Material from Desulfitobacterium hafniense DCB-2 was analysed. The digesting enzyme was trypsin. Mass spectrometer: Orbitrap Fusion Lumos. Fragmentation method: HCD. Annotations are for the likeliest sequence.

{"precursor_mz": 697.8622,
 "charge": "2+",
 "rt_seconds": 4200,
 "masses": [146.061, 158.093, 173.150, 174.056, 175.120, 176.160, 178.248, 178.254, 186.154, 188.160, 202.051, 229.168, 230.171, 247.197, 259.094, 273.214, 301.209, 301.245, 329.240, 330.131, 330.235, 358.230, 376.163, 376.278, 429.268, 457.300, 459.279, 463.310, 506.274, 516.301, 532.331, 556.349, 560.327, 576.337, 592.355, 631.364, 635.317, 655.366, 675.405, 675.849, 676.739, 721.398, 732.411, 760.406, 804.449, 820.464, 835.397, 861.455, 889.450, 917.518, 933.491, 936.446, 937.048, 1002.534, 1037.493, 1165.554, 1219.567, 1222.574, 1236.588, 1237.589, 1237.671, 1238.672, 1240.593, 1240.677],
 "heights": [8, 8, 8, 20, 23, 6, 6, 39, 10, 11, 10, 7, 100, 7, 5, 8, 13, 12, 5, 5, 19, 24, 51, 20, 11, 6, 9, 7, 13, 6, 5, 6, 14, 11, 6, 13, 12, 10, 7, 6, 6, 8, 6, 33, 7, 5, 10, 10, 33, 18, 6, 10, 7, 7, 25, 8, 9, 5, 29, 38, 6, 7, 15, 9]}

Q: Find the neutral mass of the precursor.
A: M = (m/z − 1.00728) × 2 = 1393.710 Da.

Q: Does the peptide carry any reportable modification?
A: Yes, the peptide carries a TMT 6/10/11-plex tag on the N-terminus and dioxidation on W8.

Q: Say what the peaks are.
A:
tag ion 230.171
y2-NH3 376.163
b6 889.450
b5 760.406
y8 1037.493
b1 358.230
y1 175.120
a1 330.235
b3 560.327
b4 631.364
y3 506.274
y4 635.317
y7 936.446
y6 835.397
a6 861.455
b2 459.279
y1-NH3 158.093
b7 1002.534
a5 732.411
a3 532.331
int(AEE) 330.131

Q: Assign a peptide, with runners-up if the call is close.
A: [TMT6plex]-QTTAEEIW[Dioxidation]R
Certainty: probable, 90%
Runners-up: none

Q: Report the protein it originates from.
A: cysteine synthase (Dhaf_1149, B8G0Z3), residues 159 to 167.

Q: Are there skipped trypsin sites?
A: Zero.

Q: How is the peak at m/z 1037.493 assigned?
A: The annotation at m/z 1037.493 is y8, which stands for the last 8 residues (TTAEEIWR), charge 1+.